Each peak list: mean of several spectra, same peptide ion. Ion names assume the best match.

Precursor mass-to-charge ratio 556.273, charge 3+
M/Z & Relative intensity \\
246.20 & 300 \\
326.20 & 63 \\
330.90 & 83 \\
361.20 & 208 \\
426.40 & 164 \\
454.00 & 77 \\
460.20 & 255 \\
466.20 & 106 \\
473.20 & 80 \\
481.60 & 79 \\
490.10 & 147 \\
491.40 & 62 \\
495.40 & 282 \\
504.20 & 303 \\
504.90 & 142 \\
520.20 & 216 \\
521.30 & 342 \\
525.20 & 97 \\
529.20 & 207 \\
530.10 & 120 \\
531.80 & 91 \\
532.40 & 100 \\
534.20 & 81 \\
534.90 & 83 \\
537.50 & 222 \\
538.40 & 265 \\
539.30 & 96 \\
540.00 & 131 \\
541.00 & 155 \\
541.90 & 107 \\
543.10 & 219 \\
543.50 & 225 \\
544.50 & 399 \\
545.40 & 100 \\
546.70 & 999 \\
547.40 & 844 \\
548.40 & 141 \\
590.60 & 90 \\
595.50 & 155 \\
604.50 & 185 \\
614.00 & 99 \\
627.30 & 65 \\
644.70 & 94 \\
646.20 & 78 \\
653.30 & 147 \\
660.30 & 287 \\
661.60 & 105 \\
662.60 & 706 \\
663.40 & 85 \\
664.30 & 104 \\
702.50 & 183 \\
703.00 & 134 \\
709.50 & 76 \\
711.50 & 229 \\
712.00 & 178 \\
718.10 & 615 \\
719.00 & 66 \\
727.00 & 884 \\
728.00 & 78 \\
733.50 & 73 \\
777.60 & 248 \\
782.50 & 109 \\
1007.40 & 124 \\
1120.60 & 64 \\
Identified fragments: 246.20 (y2), 326.20 (b3-H2O), 330.90 (y6^2), 361.20 (y3), 460.20 (y4), 495.40 (b9-H2O^2), 504.20 (b9^2), 529.20 (y5-H2O), 547.40 (y5), 548.40 (y5+i), 595.50 (b11-H2O^2), 604.50 (b11^2), 614.00 (y11^2), 660.30 (y6), 662.60 (y12^2), 702.50 (b13-H2O^2), 711.50 (b13^2), 727.00 (y13^2), 777.60 (y14^2), 1007.40 (b9), 1120.60 (b10)
Sequence: LTEPDHNEALSVDAR (prob. 99%)
PTMs: none
Elemental formula: C69H111N21O27
Theoretical neutral mass: 1665.7958 Da
Bonds covered: 9 of 14
Stretches of unproven order: D5-A9, A14-R15

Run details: Source organism: Rattus norvegicus. Acquired with CID fragmentation. Fragment masses are of low resolution, good to about 0.5 m/z.